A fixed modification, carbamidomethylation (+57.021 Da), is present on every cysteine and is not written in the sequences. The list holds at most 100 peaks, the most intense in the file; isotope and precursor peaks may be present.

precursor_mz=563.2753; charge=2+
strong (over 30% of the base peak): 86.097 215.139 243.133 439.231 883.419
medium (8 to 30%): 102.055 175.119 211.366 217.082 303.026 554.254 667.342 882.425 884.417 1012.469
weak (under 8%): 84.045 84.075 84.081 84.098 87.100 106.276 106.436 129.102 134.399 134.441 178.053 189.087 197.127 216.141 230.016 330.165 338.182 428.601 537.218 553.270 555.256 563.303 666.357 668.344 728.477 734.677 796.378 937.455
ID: LESEIN[Deamidated]TYR (confidence 0.99)
PTMs: deamidation on N6 | Elemental formula: C48H76N12O19 | Precursor error: +1.0 ppm | Matched intensity: 81% | Cleavages seen: 8 of 8 | Neutral mass: 1124.536 Da | Order not fixed by the main ion series: none
Peak assignments: y1 175.12; y2 338.18; y3 439.23; y4 554.25; y5 667.34; y6 796.38; y7 883.42; y8 1012.47; b2 243.13; b3 330.17; a2 215.14; int(ES-CO) 189.09; int(ES) 217.08; Imm-E-H2O 84.05; Imm-L/I 86.10; Imm-E 102.06; Imm-L/I 13C 87.10; a2 13C 216.14; y4 13C 555.26; y5 13C 668.34; y7 13C 884.42

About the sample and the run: Sample conditions: organism: soil microbial community; material: topsoil (0-10 cm, composite); extract: SDS boiling extraction, in-gel tryptic digest. The digestion used trypsin. Instrument and fragmentation method: Q Exactive, HCD.